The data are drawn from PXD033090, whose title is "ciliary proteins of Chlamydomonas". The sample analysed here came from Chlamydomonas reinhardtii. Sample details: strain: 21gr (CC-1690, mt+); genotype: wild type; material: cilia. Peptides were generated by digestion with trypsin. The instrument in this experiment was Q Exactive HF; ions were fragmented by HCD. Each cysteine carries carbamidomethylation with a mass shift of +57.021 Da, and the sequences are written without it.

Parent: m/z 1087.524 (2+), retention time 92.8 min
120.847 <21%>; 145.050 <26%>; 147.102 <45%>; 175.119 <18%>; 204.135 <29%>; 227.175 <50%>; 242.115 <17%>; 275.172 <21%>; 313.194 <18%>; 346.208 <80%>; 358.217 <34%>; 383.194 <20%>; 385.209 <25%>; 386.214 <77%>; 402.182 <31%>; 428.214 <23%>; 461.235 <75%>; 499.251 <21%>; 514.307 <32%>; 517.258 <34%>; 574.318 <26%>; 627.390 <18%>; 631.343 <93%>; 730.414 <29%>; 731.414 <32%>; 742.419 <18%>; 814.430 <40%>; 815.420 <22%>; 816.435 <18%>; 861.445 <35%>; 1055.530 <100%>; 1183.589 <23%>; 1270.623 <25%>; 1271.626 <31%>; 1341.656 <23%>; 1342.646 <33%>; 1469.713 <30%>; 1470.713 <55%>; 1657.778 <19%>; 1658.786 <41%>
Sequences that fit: {"ASTGTVGMGAASGAPGSPSLMPNR": "highly likely, 90%"}
Calculated monoisotopic mass: 2173.0256 Da
Explained intensity: 34%
Backbone bonds with an ion: 10 of 23
Protein match: Fibrocystin-L (CHLRE_07g340450v5, A0A2K3DKH4)
Protein positions: 4810-4833
Measured neutral mass: 2173.033 Da
Assignments:
175.119: y1
386.214: y3
814.430: y7
1055.530: y10
1183.589: y12
1270.623: y13
1341.656: y14
1469.713: y16
517.258: b6
1657.778: b20
242.115: b3-H2O
499.251: b6-H2O
385.209: SPSL internal
1271.626: y13 iso1